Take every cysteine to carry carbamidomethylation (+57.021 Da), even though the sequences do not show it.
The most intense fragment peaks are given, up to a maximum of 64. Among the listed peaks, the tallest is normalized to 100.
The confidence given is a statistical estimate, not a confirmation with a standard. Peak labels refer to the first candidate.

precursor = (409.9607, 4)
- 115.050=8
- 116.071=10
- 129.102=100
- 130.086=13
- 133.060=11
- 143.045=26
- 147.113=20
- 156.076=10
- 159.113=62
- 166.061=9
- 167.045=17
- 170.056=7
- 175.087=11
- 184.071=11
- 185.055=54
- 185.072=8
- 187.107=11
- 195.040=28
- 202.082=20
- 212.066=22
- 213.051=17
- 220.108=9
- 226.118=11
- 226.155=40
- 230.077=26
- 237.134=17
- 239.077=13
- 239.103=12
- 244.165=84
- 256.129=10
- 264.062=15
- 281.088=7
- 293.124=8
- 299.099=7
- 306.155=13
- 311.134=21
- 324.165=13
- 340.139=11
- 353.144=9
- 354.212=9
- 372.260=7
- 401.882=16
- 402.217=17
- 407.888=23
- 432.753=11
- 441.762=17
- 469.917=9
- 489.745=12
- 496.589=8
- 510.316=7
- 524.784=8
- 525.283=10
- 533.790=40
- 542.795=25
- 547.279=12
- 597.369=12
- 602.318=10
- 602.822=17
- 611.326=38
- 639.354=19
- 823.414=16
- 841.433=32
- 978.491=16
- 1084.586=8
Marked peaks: y1 +K = 147.11; y2 +P = 244.17; y3 +K = 372.26; y5 +PQ = 597.37; y7++ +ER = 441.76; y8 +W[Oxidation] = 1084.59; y8++ = 542.80; y9++ +H = 611.33; y9+++ = 407.89; y11+++ +SV = 469.92; b2 +DN = 230.08; y1-H2O = 129.10; y1-NH3 = 130.09; y2-H2O = 226.16; y7-H2O++ = 432.75; y8-H2O++ = 533.79; y9-H2O++ = 602.32; y9-NH3++ = 602.82; b2-H2O = 212.07; b2-NH3 = 213.05; b3-H2O = 299.10; a2 = 202.08; internal-SVH-H2O = 306.16; internal-SVH = 324.17; internal-PQK = 354.21; internal-RPQK = 510.32
Top candidate: DNSVHW[Oxidation]ERPQKPK, highly likely, 90%
Modified residues: oxidation on W6
Molecular formula: C71H109N23O22
Calculated monoisotopic mass: 1635.8118 Da
Precursor error: +1.2 ppm
Intensity explained: 51%
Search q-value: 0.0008
Protein match: Alpha-2-macroglobulin (A2M, P01023)
Residues whose order the peaks leave open: D1-N2, S3-V4, E7-R8, P9-Q10

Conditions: The sample under study is from Homo sapiens. Sample details: material: wound fluid; clinical group: fingertip amputation wound; treatment: silicone finger cap. Protease used: trypsin. Instrument used: Q Exactive HF.